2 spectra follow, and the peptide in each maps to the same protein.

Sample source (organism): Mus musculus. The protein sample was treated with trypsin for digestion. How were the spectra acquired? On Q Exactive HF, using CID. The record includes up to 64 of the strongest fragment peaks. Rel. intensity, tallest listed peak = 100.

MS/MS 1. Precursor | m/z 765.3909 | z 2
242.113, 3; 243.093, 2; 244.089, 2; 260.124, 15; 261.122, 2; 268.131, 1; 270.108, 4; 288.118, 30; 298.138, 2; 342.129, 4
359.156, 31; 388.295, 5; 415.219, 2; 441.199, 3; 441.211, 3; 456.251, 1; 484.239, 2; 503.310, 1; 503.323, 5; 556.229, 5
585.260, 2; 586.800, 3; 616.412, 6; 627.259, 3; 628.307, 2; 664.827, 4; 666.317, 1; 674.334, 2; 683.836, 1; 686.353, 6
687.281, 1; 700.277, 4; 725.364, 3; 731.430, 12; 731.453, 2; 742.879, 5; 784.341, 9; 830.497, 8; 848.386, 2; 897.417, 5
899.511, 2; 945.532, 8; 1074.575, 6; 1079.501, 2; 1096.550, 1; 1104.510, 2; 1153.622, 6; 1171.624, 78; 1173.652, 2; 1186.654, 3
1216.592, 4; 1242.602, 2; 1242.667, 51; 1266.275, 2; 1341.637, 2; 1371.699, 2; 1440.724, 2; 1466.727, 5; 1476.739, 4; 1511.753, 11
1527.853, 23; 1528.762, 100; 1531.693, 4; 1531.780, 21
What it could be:
  [+57.0215]-TEAPEDVDLDLKK 85%
Fragment matches: 388.295 (y3), 503.323 (y4), 616.412 (y5), 731.430 (y6), 830.497 (y7), 945.532 (y8), 1074.575 (y9), 1171.624 (y10), 1242.667 (y11), 1371.699 (y12), 686.353 (y12^2), 288.118 (b2), 359.156 (b3), 585.260 (b5), 700.277 (b6), 1153.622 (y10-H2O), 270.108 (b2-H2O), 260.124 (a2), 298.138 (internal-EAP), 342.129 (internal-PED), 441.199 (internal-PEDV), 556.229 (internal-PEDVD)

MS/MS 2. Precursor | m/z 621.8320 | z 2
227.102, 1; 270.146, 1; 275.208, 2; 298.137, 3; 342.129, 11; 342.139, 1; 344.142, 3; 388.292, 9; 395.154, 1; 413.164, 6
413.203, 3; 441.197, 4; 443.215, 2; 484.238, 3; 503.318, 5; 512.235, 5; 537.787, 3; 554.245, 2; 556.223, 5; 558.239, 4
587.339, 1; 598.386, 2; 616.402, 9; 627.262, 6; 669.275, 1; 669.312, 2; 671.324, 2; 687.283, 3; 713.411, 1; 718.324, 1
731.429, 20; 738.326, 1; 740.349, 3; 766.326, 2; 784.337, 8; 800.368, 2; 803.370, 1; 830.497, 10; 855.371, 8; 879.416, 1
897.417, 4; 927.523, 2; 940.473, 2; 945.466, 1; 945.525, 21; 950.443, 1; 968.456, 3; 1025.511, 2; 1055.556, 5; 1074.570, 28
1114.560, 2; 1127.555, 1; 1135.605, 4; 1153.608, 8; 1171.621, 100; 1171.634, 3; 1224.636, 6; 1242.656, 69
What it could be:
  APEDVDLDLKK 99%
Fragment matches: 275.208 (y2), 388.292 (y3), 503.318 (y4), 616.402 (y5), 731.429 (y6), 830.497 (y7), 945.525 (y8), 1074.570 (y9), 537.787 (y9^2), 1171.621 (y10), 298.137 (b3), 413.164 (b4), 512.235 (b5), 627.262 (b6), 740.349 (b7), 855.371 (b8), 968.456 (b9), 598.386 (y5-H2O), 1153.608 (y10-H2O), 395.154 (b4-H2O), 950.443 (b9-H2O), 270.146 (a3), 484.238 (a5), 1242.656 (precursor), 227.102 (internal-PE), 342.129 (internal-PED), 344.142 (internal-EDV), 441.197 (internal-PEDV), 443.215 (internal-DVDL), 556.223 (internal-PEDVD), 669.312 (internal-PEDVDL)

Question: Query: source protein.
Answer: LIM domain and actin-binding protein 1 (Lima1, Q9ERG0).

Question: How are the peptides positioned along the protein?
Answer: TEAPEDVDLDLKK (563-575), APEDVDLDLKK (565-575).

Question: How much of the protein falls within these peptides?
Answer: 13 of 753 residues; coverage 2%.